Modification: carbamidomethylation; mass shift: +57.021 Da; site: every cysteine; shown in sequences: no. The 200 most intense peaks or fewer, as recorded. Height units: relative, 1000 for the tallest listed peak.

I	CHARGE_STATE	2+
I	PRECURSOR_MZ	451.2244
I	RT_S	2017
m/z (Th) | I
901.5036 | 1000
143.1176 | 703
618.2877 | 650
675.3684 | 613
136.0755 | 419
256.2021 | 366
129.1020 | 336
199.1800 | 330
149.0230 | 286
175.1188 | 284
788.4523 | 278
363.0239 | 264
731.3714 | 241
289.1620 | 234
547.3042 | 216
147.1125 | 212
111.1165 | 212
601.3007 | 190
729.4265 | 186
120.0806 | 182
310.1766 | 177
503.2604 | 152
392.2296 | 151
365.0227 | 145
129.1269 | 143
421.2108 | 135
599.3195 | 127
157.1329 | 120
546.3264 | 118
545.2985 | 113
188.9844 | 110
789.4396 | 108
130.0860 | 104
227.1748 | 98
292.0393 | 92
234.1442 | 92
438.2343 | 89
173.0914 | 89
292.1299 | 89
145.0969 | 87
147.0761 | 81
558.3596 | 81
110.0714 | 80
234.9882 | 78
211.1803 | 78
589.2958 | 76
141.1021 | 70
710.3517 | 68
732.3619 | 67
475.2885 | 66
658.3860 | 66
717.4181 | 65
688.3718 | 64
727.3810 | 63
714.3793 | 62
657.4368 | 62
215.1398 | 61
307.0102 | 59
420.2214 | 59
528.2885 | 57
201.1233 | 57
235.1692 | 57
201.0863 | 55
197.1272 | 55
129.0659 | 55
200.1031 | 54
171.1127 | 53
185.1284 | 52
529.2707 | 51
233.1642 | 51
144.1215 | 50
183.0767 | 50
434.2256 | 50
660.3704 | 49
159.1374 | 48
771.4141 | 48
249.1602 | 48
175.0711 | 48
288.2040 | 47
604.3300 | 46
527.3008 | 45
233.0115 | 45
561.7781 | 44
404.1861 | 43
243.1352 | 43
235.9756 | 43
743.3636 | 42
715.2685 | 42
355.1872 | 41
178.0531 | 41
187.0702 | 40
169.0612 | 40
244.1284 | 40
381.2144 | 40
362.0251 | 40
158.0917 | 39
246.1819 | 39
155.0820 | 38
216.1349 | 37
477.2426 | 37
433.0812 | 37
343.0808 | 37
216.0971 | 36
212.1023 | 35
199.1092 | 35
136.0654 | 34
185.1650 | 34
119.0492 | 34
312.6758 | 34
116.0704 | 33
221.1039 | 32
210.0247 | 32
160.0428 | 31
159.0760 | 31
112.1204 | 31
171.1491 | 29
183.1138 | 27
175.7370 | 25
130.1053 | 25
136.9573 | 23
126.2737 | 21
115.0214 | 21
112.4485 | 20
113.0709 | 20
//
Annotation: 120.0806 immonium F | 129.1020 y1-H2O+ | 130.0860 y1-NH3+ | 130.1053 y1-H2O+ isotope | 147.0761 a2+ | 147.1125 y1+ | 175.0711 b2+ | 216.1349 y2-H2O+ | 234.1442 y2+ | 355.1872 y6-H2O++ | 381.2144 y3+ | 528.2885 y4+ | 599.3195 y5+ | 710.3517 y6-NH3+ | 727.3810 y6+
Rank 1: SSQAFFSK (prob. 90%)
Modified residues: none
Formula: C41H60N10O13
Calculated monoisotopic mass: 900.4341 Da
Precursor mass error: +0.1 ppm
Bond coverage: 6 of 7
Protein match: U3 small nucleolar ribonucleoprotein protein MPP10 (MPHOSPH10, O00566)
Species: Homo sapiens
Neutral mass: 900.434 Da

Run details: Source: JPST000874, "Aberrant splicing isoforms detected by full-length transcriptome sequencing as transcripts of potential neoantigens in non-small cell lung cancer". The origin of the sample is Homo sapiens. The sample: material: cultured cells; health: non-small cell lung cancer; strain: VMRC-LCD; extract: tryptic peptides, SCX-StageTip fractionated. The protein sample was treated with trypsin for digestion. The peptides were measured on Orbitrap Fusion Lumos.